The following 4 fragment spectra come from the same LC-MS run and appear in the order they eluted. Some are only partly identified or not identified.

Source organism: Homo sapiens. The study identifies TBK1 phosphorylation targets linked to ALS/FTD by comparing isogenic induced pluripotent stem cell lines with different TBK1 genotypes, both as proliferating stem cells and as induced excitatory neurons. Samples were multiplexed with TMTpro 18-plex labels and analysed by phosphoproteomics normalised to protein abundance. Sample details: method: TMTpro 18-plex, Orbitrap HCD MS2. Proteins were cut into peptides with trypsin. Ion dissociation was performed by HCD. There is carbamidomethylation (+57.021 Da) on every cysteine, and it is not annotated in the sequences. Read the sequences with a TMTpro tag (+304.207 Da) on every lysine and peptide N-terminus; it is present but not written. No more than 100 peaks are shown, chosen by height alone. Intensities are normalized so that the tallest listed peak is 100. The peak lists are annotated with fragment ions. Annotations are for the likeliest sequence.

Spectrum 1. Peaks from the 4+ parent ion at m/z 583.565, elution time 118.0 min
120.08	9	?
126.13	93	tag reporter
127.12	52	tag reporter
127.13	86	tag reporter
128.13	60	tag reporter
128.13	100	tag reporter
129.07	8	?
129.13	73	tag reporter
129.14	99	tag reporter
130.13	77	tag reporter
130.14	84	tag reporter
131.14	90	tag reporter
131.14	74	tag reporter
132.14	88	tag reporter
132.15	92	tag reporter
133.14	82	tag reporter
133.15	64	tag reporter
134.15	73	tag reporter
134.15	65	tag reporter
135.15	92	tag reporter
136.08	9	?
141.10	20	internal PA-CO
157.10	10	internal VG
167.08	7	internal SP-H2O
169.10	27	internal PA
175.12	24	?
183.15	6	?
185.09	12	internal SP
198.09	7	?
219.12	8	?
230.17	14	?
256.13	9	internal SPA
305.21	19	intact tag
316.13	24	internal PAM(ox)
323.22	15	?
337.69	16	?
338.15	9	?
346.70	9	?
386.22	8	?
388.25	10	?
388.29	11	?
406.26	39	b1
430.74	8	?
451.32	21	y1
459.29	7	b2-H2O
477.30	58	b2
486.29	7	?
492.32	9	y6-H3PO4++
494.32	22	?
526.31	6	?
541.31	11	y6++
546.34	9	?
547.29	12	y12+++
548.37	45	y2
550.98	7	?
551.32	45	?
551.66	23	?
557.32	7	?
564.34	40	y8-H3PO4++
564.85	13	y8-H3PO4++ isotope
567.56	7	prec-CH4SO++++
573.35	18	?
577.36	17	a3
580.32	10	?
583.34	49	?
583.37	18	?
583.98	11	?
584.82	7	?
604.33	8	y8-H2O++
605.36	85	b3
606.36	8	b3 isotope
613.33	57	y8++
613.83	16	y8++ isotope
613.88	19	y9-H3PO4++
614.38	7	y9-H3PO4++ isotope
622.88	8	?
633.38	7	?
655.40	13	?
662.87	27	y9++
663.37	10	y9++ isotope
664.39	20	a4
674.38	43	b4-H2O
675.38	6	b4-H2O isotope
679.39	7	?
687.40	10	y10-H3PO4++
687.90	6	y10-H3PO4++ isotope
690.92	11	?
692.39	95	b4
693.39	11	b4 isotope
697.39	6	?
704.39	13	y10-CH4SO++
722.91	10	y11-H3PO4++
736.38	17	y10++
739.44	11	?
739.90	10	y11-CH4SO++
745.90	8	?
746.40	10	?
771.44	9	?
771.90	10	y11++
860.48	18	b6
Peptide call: TAQSPAM(ox)VGSPIRS(ph)PK 0.98
PTMs: oxidation on M7 and phosphorylation on S14
Molecular formula: C85[13C]14H170N23[15N]4O32PS
Calculated mass: 2330.2315 Da
Bonds covered: 11 of 15
Protein's organism: Homo sapiens

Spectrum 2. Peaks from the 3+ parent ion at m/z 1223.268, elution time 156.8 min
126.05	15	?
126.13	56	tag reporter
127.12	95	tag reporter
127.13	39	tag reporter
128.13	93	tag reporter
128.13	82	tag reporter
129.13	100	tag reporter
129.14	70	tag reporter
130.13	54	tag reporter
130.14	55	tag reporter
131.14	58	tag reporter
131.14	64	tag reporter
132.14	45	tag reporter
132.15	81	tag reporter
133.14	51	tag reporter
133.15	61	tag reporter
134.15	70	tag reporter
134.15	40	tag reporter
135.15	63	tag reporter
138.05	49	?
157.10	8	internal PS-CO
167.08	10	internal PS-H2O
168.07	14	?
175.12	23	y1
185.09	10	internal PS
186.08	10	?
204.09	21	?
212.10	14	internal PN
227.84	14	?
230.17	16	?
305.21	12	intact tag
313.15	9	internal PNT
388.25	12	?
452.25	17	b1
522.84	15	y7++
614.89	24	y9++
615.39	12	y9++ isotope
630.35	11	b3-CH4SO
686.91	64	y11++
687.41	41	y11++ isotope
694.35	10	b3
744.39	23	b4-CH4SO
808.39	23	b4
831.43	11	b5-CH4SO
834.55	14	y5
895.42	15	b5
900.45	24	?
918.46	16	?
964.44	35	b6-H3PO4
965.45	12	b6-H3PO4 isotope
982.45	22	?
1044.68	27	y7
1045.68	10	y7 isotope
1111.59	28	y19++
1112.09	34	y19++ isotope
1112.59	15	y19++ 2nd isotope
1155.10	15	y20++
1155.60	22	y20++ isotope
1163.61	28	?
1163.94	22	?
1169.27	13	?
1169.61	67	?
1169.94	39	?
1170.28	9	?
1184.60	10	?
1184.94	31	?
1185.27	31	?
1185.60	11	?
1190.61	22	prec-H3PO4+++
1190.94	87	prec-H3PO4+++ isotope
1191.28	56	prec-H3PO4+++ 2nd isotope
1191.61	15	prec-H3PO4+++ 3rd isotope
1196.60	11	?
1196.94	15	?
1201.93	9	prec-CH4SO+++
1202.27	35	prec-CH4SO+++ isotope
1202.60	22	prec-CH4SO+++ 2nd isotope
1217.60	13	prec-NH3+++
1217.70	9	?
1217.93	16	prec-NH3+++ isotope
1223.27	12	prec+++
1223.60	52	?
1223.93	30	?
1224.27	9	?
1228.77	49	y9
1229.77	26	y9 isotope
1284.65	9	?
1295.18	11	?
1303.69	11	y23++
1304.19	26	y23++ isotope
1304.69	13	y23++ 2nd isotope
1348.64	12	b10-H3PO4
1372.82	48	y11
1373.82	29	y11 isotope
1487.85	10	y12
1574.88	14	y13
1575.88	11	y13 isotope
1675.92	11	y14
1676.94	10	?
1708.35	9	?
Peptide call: M(ox)QNNSS(ph)PSISPNTSFTSDGSPSPLGGIKR 0.50 / M(ox)QNNSSPS(ph)ISPNTSFTSDGSPSPLGGIKR 0.30 / M(ox)QNNSSPSIS(ph)PNTSFTSDGSPSPLGGIKR 0.20
Protein's organism: Homo sapiens

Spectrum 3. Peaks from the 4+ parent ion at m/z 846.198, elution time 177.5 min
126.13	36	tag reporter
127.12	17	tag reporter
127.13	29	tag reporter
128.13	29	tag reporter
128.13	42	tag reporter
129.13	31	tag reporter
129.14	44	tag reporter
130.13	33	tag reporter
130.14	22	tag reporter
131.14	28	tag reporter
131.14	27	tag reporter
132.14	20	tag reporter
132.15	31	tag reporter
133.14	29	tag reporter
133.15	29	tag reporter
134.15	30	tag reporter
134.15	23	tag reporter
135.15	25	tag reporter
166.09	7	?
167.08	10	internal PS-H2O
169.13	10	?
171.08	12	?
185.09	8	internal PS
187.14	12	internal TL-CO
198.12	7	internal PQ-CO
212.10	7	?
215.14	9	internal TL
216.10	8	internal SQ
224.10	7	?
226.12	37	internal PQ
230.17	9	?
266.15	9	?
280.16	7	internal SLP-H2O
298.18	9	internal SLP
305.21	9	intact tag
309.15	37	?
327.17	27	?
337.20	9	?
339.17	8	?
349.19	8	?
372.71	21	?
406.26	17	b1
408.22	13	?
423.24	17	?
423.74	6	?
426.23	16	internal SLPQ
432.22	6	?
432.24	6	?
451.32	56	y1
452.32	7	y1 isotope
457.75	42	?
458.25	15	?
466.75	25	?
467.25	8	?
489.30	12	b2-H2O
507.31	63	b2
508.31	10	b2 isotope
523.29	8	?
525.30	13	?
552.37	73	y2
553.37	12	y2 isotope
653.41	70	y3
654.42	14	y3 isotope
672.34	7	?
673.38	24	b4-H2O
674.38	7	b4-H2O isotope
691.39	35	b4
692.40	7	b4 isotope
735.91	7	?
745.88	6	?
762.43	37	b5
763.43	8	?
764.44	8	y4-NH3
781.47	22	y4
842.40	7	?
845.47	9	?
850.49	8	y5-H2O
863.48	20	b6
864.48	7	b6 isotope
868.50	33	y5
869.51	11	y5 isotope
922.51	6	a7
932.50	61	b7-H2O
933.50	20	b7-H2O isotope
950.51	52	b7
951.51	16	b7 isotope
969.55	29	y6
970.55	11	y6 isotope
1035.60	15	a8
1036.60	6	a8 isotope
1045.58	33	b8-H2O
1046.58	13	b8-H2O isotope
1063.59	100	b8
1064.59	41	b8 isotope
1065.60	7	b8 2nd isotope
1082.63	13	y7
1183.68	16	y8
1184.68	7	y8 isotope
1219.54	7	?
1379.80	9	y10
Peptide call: TTPSATSLPQT(ph)VVM(ox)TSPVTLTSQTTK 0.70 / TTPSATSLPQTVVM(ox)TS(ph)PVTLTSQTTK 0.20 / TTPSATS(ph)LPQTVVM(ox)TSPVTLTSQTTK 0.05
Protein's organism: Homo sapiens

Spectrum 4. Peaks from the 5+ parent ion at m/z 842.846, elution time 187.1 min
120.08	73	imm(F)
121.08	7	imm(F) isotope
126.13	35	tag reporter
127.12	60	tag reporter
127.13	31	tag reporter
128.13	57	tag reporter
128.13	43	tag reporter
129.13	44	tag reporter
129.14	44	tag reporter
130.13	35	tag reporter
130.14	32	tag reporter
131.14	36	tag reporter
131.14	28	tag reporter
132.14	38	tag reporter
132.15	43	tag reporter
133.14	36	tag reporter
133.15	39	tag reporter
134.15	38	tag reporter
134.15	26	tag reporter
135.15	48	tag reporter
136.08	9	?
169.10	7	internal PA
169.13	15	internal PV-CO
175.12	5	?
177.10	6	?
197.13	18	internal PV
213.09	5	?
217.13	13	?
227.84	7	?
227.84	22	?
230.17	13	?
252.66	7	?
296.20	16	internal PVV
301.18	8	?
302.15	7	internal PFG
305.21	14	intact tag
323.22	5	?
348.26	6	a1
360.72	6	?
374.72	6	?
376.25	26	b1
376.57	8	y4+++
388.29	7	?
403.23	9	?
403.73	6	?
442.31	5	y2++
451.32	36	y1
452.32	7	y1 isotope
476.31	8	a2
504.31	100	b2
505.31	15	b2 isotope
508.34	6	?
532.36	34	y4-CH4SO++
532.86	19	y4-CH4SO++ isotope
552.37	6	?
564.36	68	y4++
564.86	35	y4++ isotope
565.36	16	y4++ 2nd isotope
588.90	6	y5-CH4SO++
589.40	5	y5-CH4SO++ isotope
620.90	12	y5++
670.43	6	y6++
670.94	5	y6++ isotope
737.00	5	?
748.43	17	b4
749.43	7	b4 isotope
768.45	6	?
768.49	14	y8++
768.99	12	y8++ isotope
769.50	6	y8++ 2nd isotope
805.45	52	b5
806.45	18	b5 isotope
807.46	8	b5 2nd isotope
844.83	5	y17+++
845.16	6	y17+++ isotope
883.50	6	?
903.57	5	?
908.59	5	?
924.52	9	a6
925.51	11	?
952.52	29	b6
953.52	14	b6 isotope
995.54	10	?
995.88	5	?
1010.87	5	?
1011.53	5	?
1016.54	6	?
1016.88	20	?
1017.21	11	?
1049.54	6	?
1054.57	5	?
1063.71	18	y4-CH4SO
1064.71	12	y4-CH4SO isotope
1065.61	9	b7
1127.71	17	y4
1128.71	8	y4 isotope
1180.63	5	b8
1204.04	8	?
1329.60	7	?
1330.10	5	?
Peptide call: AQPFGFIDS(ph)DTDAEEERIPATPVVIPM(ox)KK 0.50 / AQPFGFIDSDTDAEEERIPAT(ph)PVVIPM(ox)KK 0.25 / AQPFGFIDSDT(ph)DAEEERIPATPVVIPM(ox)KK 0.20
Protein's organism: Homo sapiens